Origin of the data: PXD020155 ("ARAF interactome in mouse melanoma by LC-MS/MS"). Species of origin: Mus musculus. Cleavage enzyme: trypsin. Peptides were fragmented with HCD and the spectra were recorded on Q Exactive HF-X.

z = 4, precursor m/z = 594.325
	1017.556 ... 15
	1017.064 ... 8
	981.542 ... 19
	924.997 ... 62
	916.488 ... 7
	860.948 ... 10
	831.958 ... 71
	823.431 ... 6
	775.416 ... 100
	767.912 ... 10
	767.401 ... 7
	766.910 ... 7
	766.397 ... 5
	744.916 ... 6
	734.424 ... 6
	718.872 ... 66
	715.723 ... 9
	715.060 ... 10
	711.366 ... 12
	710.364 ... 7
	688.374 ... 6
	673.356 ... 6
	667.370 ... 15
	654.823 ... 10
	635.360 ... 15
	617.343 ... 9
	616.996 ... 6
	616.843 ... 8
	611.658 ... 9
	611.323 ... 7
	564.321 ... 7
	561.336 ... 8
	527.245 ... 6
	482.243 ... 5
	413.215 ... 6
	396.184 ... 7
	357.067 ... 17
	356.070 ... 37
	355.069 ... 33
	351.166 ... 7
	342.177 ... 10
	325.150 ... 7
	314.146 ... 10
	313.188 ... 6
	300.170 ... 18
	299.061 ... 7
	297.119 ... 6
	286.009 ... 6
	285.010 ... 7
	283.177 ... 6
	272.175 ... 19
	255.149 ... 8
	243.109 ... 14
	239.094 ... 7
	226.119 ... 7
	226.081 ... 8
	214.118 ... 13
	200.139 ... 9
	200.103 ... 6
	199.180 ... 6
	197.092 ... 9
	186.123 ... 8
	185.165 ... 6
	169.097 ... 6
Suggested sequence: VNQAIWLLCTGAREAAFRNIK [probable, 90%]
Modified residues: none; Calculated monoisotopic mass: 2373.2740 Da; Species: Mus musculus; Neutral mass: 2373.271 Da
Fragment ions: y11²⁺ 616.84; y12²⁺ 667.37; y13²⁺ 718.87; y14²⁺ 775.42; y15²⁺ 831.96; y16²⁺ 925.00; y16³⁺ 617.00; y17²⁺ 981.54; y18²⁺ 1017.06; b2 214.12; b3 342.18; b4 413.22; y13-NH3²⁺ 710.36; y14-NH3²⁺ 766.91; y16-NH3²⁺ 916.49; b2-NH3 197.09; b3-NH3 325.15; b4-NH3 396.18; a2 186.12; internal QA 200.10; internal NQ 243.11; internal IW-CO 272.18; internal IW 300.17; internal QAI 313.19; internal NQA 314.15; y11²⁺ iso1 617.34